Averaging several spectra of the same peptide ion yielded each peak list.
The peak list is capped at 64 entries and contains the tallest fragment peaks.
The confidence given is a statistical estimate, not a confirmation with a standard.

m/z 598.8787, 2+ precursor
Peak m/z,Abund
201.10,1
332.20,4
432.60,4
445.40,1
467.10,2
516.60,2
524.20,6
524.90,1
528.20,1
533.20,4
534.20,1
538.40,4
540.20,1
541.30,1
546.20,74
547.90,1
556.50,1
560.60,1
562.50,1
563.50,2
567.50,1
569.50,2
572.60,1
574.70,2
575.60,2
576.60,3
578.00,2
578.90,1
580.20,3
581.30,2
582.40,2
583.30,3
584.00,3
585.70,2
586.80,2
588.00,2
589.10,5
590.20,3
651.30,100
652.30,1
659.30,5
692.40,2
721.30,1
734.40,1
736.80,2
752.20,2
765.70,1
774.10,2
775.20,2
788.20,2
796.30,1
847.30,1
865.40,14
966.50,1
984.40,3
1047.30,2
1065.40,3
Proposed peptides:
1) IVPVEITISLL 99%
Calculated monoisotopic mass: 1195.7428 Da
Matched intensity: 69%
Bonds covered: 5 of 10
Source protein: UMP-CMP kinase (Cmpk1, Q4KM73)
Species: Rattus norvegicus
Order not shown by the fragments: I1-V2, P3-E5, S9-L11
Explained peaks:
* 332.20 = y3
* 546.20 = y5
* 659.30 = y6
* 984.40 = y9
* 538.40 = b5
* 651.30 = b6
* 752.20 = b7
* 865.40 = b8
* 652.30 = b6 iso1

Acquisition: Taxon: Rattus norvegicus. Peptide fragmentation: CID. Fragment m/z values are accurate only to about 0.5.